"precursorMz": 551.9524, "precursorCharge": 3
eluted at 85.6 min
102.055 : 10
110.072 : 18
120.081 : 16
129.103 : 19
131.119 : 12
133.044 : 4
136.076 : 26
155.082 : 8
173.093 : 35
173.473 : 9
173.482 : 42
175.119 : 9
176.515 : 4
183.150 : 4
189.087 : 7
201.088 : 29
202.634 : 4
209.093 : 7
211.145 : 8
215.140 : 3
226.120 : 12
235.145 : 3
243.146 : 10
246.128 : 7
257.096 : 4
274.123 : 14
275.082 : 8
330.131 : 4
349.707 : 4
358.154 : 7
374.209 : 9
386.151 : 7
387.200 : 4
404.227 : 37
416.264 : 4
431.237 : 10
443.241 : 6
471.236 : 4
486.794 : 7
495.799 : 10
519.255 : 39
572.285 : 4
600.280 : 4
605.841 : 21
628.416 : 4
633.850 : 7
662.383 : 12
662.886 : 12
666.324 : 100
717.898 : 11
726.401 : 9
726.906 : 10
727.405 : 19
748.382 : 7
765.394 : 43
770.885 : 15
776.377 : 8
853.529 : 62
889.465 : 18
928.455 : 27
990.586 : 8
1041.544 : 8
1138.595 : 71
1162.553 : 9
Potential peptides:
- IC(+57.02)NKPLYVFDQTR, probability 99%
PTMs: carbamidomethylation on C2
Molecular formula: C74H116N20O21S
Calculated monoisotopic mass: 1652.8345 Da
Precursor mass error: +0.5 ppm
Source protein: Uncharacterized protein (DVU_2427, Q729C4)
Order taken from the database: Q11-T12
Peak labels:
- 120.081: imm(F)
- 133.044: imm(C(cam))
- 136.076: imm(Y)
- 175.119: y1
- 183.150: internal PL-CO
- 211.145: internal PL
- 243.146: internal NK
- 246.128: a2
- 274.123: b2
- 275.082: internal C(+57.02)N
- 374.209: internal PLY
- 387.200: y3-NH3
- 404.227: y3
- 519.255: y4
- 633.850: y10(2+)
- 666.324: y5
- 726.401: b6
- 765.394: y6
- 770.885: y12(2+)
- 889.465: b7
- 928.455: y7
- 1041.544: y8
- 1138.595: y9
Likely also present: AEELGYHPQVILAGR, charge 3, m/z 551.63; its peaks: b2 201.088, b3 330.131, y4 416.264, y6 628.416, y8 853.529, y9 990.586

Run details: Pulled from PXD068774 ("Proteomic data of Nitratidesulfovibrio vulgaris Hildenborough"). Sample species: Nitratidesulfovibrio vulgaris str. Hildenborough. The digestion used trypsin. Peptides were fragmented with HCD and the spectra were recorded on Orbitrap Fusion.